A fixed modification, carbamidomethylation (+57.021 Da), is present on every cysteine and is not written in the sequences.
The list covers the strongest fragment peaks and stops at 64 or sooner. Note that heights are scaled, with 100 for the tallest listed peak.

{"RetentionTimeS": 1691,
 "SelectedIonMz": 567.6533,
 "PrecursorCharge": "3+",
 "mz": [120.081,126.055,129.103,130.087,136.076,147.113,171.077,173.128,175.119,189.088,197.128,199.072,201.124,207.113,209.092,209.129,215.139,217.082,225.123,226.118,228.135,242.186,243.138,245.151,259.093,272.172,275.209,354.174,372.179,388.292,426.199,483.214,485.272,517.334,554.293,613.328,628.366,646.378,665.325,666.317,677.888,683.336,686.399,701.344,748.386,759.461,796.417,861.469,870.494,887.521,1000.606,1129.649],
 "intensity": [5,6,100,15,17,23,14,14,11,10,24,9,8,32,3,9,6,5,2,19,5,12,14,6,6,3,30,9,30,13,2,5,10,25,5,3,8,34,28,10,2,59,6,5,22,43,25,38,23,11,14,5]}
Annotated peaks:
* 147.11 = y(1) +K
* 275.21 = y(2) +K
* 388.29 = y(3) +L
* 517.33 = y(4) +E
* 646.38 = y(5) +E
* 759.46 = y(6) +L
* 887.52 = y(7) +Q
* 1000.61 = y(8) +I
* 1129.65 = y(9) +E
* 686.40 = y(11)^2+ +NK
* 217.08 = b(2) +ES
* 701.34 = b(6)
* 129.10 = y(1)-H2O
* 130.09 = y(1)-NH3
* 628.37 = y(5)-H2O
* 870.49 = y(7)-NH3
* 677.89 = y(11)-NH3^2+
* 199.07 = b(2)-H2O
* 426.20 = b(4)-H2O
* 554.29 = b(5)-H2O
* 683.34 = b(6)-H2O
* 796.42 = b(7)-H2O
* 189.09 = a(2)
* 173.13 = SI-CO internal
* 201.12 = SI internal
* 228.14 = IN internal
* 242.19 = LK internal
* 259.09 = EE internal
* 372.18 = LEE internal
* 485.27 = INKE internal
Peptide call: ESINKEIQLEELKK
Assignment confidence: high
Modified residues: none
Formula: C74H129N19O26
Taxon: Leishmania mexicana

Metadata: The analysed material came from Leishmania mexicana MHOM/GT/2001/U1103. Recorded for this sample: run type: fraction series; time: promastigote stage; material: deflagellated cell bodies; extract: detergent-soluble (1% octylglucoside supernatant); fraction: gel slice 3. Protease: trypsin. MS/MS acquired on Q Exactive.